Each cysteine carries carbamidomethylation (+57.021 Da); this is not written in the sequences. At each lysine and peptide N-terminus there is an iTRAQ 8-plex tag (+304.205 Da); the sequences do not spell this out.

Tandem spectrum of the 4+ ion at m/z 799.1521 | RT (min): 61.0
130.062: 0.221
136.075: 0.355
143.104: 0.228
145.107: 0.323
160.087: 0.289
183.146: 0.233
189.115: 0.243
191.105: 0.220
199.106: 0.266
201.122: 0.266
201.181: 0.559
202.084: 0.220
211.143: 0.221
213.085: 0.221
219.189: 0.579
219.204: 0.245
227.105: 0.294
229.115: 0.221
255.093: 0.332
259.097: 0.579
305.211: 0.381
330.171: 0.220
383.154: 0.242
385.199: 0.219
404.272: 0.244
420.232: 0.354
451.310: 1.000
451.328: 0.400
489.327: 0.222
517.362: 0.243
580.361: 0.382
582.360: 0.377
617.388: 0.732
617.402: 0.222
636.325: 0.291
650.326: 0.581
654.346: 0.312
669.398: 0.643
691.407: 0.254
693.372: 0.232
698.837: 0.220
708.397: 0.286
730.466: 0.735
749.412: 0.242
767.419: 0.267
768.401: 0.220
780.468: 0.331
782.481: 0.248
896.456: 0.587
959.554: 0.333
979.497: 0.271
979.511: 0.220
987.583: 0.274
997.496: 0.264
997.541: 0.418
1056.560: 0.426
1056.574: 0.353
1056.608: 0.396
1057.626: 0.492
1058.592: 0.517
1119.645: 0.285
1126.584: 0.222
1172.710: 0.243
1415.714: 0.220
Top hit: DFSLETFNSSLVEFADTM(ox)GISMK (highly likely, 90%)
Mods: oxidation on M18
Formula: C127[13C]14H221N31[15N]2O46S2
Calculated monoisotopic mass: 3192.5820 Da
Precursor error: -0.9 ppm
Matched intensity: 25%
Backbone bonds with an ion: 9 of 22
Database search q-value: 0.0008
Protein: Metallo-beta-lactamase domain-containing protein (Ahy_B09g099869, A0A444XV60)
Organism: Arachis hypogaea
Measured neutral mass: 3192.579 Da
Order not shown by the fragments: F2-S3, F7-G19
Peak labels: cleaved tag = 305.211 | b(1) = 420.232 | y(1) = 451.310 | y(2) = 582.360 | b(3)-H2O = 636.325 | b(3) = 654.346 | y(3) = 669.398 | b(4)-H2O = 749.412 | b(4) = 767.419 | y(4) = 782.481 | b(5) = 896.456 | b(6)-H2O = 979.497 | b(6) = 997.496 | b(7)-H2O = 1126.584

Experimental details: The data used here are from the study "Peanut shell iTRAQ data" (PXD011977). Species of origin: Arachis hypogaea. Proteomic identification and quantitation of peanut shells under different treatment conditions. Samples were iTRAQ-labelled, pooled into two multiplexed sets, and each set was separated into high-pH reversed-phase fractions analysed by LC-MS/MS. Recorded for this sample: run type: fraction series; material: shell; extract: high-pH reversed-phase peptide fraction; itraq channels: mixed treatment conditions. Proteins were subjected to digestion with trypsin. Instrument: TripleTOF 5600.